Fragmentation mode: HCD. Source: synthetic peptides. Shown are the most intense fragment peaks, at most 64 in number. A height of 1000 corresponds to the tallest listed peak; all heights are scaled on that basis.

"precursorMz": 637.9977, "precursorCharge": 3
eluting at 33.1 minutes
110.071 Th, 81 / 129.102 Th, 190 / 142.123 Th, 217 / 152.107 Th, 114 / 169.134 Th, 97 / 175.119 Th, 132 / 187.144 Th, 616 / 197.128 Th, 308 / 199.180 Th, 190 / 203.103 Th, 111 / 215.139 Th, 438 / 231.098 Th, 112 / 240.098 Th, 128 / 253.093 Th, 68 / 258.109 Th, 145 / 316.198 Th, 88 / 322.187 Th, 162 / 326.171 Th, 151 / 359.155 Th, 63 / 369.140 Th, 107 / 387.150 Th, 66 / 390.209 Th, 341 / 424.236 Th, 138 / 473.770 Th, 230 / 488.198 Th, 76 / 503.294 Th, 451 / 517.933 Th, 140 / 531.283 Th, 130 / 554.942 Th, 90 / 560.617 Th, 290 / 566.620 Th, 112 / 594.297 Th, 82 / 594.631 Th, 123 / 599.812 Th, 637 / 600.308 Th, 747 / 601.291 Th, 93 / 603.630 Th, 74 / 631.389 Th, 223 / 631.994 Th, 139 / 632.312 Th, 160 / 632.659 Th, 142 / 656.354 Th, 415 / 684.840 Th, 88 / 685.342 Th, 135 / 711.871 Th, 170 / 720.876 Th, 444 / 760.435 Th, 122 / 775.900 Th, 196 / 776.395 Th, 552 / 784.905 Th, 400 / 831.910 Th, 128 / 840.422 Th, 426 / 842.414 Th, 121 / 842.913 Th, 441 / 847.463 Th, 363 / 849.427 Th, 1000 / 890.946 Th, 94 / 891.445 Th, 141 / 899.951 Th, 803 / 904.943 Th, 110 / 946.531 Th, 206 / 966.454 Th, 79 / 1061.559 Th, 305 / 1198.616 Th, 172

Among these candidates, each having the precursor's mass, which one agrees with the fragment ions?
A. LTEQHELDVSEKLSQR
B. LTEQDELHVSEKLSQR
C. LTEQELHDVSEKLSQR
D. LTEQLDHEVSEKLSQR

C fits best. Ion matches (b and y): 18 for A, 16 for B, 21 for C and 16 for D.

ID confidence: 99%
Interpreted peaks: 175.119 -> y1, 390.209 -> y3, 503.294 -> y4, 631.389 -> y5, 316.198 -> y5(2+), 760.435 -> y6, 847.463 -> y7, 424.236 -> y7(2+), 946.531 -> y8, 473.770 -> y8(2+), 1061.559 -> y9, 531.283 -> y9(2+), 1198.616 -> y10, 599.812 -> y10(2+), 656.354 -> y11(2+), 720.876 -> y12(2+), 784.905 -> y13(2+), 849.427 -> y14(2+), 566.620 -> y14(3+), 899.951 -> y15(2+), 215.139 -> b2, 966.454 -> b8, 711.871 -> y12-H2O(2+), 775.900 -> y13-H2O(2+), 776.395 -> y13-NH3(2+), 840.422 -> y14-H2O(2+), 890.946 -> y15-H2O(2+), 891.445 -> y15-NH3(2+), 197.128 -> b2-H2O, 326.171 -> b3-H2O, 187.144 -> a2, 631.994 -> precursor-H2O(3+), 203.103 -> internal TE-CO, 231.098 -> internal TE, 240.098 -> internal EQ-H2O, 253.093 -> internal HD, 258.109 -> internal EQ, 359.155 -> internal TEQ, 369.140 -> internal EQE-H2O, 387.150 -> internal EQE, 488.198 -> internal TEQE, 110.071 -> imm. H, 600.308 -> y10(2+) iso1